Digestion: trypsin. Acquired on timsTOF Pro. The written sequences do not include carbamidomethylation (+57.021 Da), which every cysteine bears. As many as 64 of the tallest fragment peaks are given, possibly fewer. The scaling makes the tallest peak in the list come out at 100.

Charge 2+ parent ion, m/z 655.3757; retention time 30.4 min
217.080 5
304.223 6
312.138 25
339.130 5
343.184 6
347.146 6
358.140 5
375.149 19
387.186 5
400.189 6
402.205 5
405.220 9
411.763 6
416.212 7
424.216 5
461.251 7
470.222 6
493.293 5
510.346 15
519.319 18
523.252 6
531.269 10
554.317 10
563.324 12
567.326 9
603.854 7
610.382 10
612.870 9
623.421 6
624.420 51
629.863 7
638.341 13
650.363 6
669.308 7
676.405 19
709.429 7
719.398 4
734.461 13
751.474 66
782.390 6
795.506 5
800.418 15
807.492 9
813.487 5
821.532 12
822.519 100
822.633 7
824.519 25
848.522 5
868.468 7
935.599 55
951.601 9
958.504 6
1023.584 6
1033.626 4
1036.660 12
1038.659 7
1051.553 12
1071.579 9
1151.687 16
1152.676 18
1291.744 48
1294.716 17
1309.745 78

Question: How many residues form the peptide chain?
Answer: Length: 12 residues.

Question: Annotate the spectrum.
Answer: 510.35 y(4), 623.42 y(5) +I, 751.47 y(6) +Q, 822.52 y(7) +A, 411.76 y(7)(2+), 935.60 y(8) +I, 1036.66 y(9) +T, 1151.69 y(10) +D, 375.15 b(4), 800.42 b(8), 734.46 y(6)-17, 470.22 b(5)-18, 669.31 b(7)-18, 782.39 b(8)-18, 1309.75 parent

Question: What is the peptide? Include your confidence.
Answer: SADTIAQIIHLK [very high]

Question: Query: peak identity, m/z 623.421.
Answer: m/z: 623.421 | Ion: y(5) | Description: the last 5 residues (IIHLK), charge 1+